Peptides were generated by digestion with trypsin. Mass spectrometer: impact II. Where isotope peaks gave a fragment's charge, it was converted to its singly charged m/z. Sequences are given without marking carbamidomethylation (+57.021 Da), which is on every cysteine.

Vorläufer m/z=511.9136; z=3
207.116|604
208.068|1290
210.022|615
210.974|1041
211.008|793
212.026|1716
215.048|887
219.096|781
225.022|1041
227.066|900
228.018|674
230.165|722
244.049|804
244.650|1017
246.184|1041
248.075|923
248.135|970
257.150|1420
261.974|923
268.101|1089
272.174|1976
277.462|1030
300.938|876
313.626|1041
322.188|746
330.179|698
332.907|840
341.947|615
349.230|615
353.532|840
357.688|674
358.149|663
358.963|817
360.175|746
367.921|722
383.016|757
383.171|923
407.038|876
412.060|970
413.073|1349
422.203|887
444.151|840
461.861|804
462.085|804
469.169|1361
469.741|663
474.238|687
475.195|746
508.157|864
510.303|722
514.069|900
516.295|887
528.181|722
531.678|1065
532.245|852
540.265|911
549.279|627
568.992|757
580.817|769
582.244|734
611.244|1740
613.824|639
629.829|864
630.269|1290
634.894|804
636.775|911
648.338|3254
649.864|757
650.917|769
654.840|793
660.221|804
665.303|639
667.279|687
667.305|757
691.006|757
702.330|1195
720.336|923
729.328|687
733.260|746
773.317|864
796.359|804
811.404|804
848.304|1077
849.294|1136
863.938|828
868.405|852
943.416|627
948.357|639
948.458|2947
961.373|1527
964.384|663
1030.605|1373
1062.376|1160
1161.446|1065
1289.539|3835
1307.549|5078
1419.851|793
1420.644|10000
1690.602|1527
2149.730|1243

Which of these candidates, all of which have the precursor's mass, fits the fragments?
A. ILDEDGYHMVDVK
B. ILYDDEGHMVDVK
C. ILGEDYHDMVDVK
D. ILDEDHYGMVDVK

Final answer: D, ILDEDHYGMVDVK. A count of matched b and y ions gives 6 for A, 4 for B, 5 for C and 8 for D.

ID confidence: confident, 99%
Matched peaks: y2 (246.184), int(HYG) (358.149), y9^2 (532.245), y6 (648.338), y7 (811.404), b8 (943.416), y8 (948.458), y11-18 (1289.539), y11 (1307.549), y12 (1420.644)